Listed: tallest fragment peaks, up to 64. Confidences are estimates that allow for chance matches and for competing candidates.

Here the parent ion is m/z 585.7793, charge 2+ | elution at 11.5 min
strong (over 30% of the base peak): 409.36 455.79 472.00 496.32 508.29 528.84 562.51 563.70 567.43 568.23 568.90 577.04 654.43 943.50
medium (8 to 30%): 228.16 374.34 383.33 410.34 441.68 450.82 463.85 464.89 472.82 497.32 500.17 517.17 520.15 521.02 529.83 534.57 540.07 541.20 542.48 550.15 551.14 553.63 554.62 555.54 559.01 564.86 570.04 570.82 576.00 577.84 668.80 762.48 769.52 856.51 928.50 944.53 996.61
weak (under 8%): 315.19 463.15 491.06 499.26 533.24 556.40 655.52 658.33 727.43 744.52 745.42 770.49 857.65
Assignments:
mz,ion
409.36,y3
496.32,y4
567.43,y5
654.43,y6
769.52,y7
856.51,y8
943.50,y9
228.16,b2
315.19,b3
762.48,b8
996.61,b10
499.26,b5-H2O
658.33,b7-NH3
744.52,b8-H2O
745.42,b8-NH3
374.34,a4
577.04,prec-H2O 2+
410.34,y3 isotope
497.32,y4 isotope
655.52,y6 isotope
770.49,y7 isotope
857.65,y8 isotope
944.53,y9 isotope
Peptide matches:
* LNSSN[Deamidated]SASPHR 0.99
Modifications: deamidation on N5
Calculated monoisotopic mass: 1169.5425 Da
Error: +1.3 ppm
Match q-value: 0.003
Observed mass: 1169.544 Da

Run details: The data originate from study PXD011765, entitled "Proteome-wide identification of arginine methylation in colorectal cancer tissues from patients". The sample was obtained from Homo sapiens. Peptides were produced with trypsin as the protease. Recorded with CID fragmentation (instrument: LTQ Orbitrap Velos). Fragment masses are of low resolution, good to about 0.5 m/z.